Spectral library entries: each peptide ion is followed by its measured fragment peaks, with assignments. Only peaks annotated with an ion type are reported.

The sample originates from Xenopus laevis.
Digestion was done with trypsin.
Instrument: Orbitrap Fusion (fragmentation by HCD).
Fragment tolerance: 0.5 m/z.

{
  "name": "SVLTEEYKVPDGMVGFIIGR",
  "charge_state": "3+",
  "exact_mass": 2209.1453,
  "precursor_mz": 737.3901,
  "mass_to_charge": [1161.52, 159.05, 662.32, 187.02, 761.44, 949.45, 956.32, 605.19, 458.17, 1261.61, 1049.49, 1260.73, 731.44, 345.21, 232.20, 383.22, 401.26, 581.52, 300.20, 1064.51, 892.48, 1012.77, 530.33],
  "h": [100.0, 86.4, 75.2, 50.3, 30.0, 24.5, 22.0, 21.8, 19.5, 18.7, 18.4, 17.8, 16.7, 16.0, 15.0, 14.6, 13.8, 11.5, 11.3, 10.7, 9.9, 9.1, 7.1],
  "annotation": ["y11", "a2", "y6", "b2", "y7", "y9", "y17 2+", "y5", "y4", "b11", "b9", "y12", "parent-H2O 3+", "y3", "y2", "b4-H2O", "b4", "y11 2+", "b3", "y10", "y8", "y18 2+", "b5"]
}
P(correct): 0.99

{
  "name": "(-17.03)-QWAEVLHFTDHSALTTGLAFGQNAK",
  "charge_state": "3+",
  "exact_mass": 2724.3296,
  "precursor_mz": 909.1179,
  "mass_to_charge": [1107.60, 905.41, 735.34, 674.34, 1006.42, 498.00, 718.10, 369.20, 1008.75, 129.02, 1210.52, 1108.51, 848.36, 664.37, 810.03, 517.20, 860.57, 597.26, 147.08, 1220.61, 470.04, 460.38],
  "h": [100.0, 85.9, 79.5, 79.5, 73.3, 68.6, 67.7, 58.8, 58.7, 57.0, 56.2, 54.2, 53.8, 46.4, 45.3, 44.2, 42.4, 41.2, 31.2, 30.5, 29.3, 28.0],
  "annotation": ["y11", "y9", "y7", "b11 2+", "y10", "b4 or b8 2+", "b12 2+", "b3", "y19 2+", "y1-H2O", "b10", "y11 13C", "y8", "y6", "b14 2+", "y5", "b15 2+ or b24 3+", "b5", "y1", "y12", "a4", "y4"]
}
P(correct): 0.99

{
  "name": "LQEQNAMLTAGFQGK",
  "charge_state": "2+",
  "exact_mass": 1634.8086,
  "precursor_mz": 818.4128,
  "mass_to_charge": [242.21, 129.17, 708.41, 821.39, 1023.41, 1137.65, 952.40, 607.33, 1395.77, 1394.61, 809.04, 709.33, 147.10, 204.21, 953.53, 315.20, 225.16, 1138.67, 479.18, 1029.59, 691.28, 503.26, 314.20, 332.03, 371.12, 355.00, 354.07, 1265.63],
  "h": [100.0, 82.8, 62.6, 58.7, 50.9, 50.0, 45.6, 38.8, 35.7, 33.2, 32.5, 31.1, 29.9, 27.9, 26.8, 24.9, 24.7, 23.7, 23.6, 23.2, 22.6, 22.0, 20.8, 20.7, 20.5, 20.0, 19.7, 17.9],
  "annotation": ["b2", "y1-H2O", "y7", "y8", "y10", "y11", "y9", "y6", "y13 13C", "y13", "parent-H2O 2+", "y7 13C", "y1", "y2", "y9 13C", "y3-NH3", "b2-NH3", "y11 13C", "y4", "b9", "y7-NH3", "y10-H2O 2+", "y3-H2O", "y3", "b3", "y7 2+", "b3-NH3", "y12"]
}
P(correct): 0.99

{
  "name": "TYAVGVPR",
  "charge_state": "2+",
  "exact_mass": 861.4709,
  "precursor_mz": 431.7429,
  "mass_to_charge": [237.14, 598.28, 255.13, 428.23, 527.25, 265.07, 175.14, 136.07, 272.18, 336.18, 528.28, 429.20, 157.06, 371.07, 761.42, 688.41],
  "h": [100.0, 62.3, 29.8, 28.6, 24.9, 22.5, 20.4, 18.3, 13.3, 9.4, 8.6, 8.6, 6.4, 4.3, 3.0, 2.8],
  "annotation": ["a2", "y6", "y2-NH3", "y4", "y5", "b2", "y1", "imm(Y)", "y2", "b3", "y5 13C", "y4 13C", "y1-H2O", "y3", "y7", "b7"]
}
P(correct): 0.99

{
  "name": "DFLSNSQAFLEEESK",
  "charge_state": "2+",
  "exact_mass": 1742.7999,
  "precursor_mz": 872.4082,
  "mass_to_charge": [263.12, 235.06, 130.03, 881.34, 1368.59, 1369.69, 734.30, 952.38, 129.10, 492.06, 621.27, 1167.40, 376.10, 474.20, 234.20, 1281.59, 147.14, 216.16, 603.22, 1351.57],
  "h": [100.0, 88.4, 61.1, 38.7, 37.2, 36.5, 32.0, 31.7, 31.4, 25.4, 24.8, 19.0, 15.9, 15.6, 15.1, 14.6, 14.3, 13.3, 12.8, 12.1],
  "annotation": ["b2", "a2", "y1-NH3", "y7", "y12", "y12 13C", "y6", "y8", "y1-H2O", "y4", "y5", "y10", "b3", "y4-H2O", "y2", "y11", "y1", "y2-H2O", "y5-H2O", "y12-NH3"]
}
P(correct): 0.99